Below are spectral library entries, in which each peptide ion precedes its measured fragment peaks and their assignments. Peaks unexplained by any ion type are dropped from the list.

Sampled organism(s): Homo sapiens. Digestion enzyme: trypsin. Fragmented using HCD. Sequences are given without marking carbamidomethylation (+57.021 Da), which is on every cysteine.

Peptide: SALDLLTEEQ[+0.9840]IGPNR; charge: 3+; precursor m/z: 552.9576
131.0823 <0.129> a2
159.0773 <0.105> b2
175.1201 <0.084> y1
193.6121 <0.055> y3²⁺
197.1297 <0.033> LT-H2O internal
201.1245 <0.043> LD-CO internal
203.1037 <0.036> TE-CO internal
213.0879 <0.035> TE-H2O internal
215.1400 <0.034> LT internal
222.1227 <0.044> y4²⁺
229.1190 <0.056> LD internal
231.0980 <0.079> TE internal
241.0812 <0.055> EE-H2O internal
259.0941 <0.071> EE internal
272.1620 <0.038> b3
278.6635 <0.032> y5²⁺
289.1633 <0.033> y2
300.1570 <0.028> ALD internal
342.2049 <0.051> LDL internal
360.1418 <0.040> TEE internal
369.1802 <0.082> b4-H2O
386.2163 <0.280> y3
426.2105 <0.087> y4-NH3
443.2385 <1.000> y4
472.2794 <0.031> a5
482.2626 <0.076> b5-H2O
489.1843 <0.032> TEEQ[+0.9840] internal
500.2745 <0.108> b5
539.2997 <0.029> y5-NH3
556.3236 <0.392> y5
595.3507 <0.033> b6-H2O
613.3602 <0.075> b6
685.3678 <0.150> y6
696.3936 <0.039> b7-H2O
796.4017 <0.041> y7-H2O
814.4122 <0.132> y7
825.4446 <0.035> b8-H2O
843.4527 <0.024> b8
925.4377 <0.039> y8-H2O
943.4526 <0.078> y8
954.4844 <0.025> b9-H2O
972.4959 <0.030> b9
1044.5001 <0.086> y9
Probability correct: 99%